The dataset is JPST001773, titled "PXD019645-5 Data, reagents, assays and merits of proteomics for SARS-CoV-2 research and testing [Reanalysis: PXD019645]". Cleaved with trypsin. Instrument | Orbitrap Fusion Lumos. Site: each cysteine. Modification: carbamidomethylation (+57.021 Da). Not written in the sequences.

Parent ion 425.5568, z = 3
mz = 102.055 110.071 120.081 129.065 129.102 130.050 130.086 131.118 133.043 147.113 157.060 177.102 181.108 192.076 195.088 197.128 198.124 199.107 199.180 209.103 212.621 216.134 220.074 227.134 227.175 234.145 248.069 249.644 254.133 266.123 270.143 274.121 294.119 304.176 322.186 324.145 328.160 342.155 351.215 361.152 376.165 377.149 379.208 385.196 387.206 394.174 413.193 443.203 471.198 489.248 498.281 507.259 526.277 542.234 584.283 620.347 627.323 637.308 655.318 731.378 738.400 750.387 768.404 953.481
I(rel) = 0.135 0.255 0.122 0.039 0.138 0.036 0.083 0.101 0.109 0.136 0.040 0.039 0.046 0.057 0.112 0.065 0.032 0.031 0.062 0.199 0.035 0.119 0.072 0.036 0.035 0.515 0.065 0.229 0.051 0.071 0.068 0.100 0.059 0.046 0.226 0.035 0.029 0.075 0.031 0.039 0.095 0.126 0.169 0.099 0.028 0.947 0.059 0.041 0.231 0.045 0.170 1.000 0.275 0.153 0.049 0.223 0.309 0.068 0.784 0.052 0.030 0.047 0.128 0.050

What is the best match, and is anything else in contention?
LAHGFEILCSK - very high, 99%

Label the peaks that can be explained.
immonium E = 102.055, immonium H = 110.071, immonium F = 120.081, y1-H2O = 129.102, y1-NH3 = 130.086, immonium C(cam) = 133.043, y1 = 147.113, int AH-CO = 181.108, int HG = 195.088, int IL-CO = 199.180, int AH = 209.103, y2-H2O = 216.134, int CS-CO = 220.074, int IL = 227.175, y2 = 234.145, int CS = 248.069, y4++ = 254.133, int AHG = 266.123, int LC = 274.121, b3-H2O = 304.176, b3 = 322.186, b6++ = 328.160, int HGF = 342.155, a4 = 351.215, int LCS = 361.152, y3-H2O = 376.165, y3-NH3 = 377.149, b4 = 379.208, int ILC = 387.206, y3 = 394.174, int AHGF = 413.193, int HGFE = 471.198, y4-H2O = 489.248, a5 = 498.281, y4 = 507.259, b5 = 526.277, y5 = 620.347, a6 = 627.323, b6-H2O = 637.308, b6 = 655.318, y6-H2O = 731.378, b7-H2O = 750.387, b7 = 768.404, y8 = 953.481

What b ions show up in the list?
b3, b4, b5, b6 and b7.

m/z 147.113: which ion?
m/z 147.113 represents y1, namely the last residue (K), charge 1+.

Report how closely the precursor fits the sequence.
Since the calculated m/z is 425.5569, the error works out to -0.3 ppm.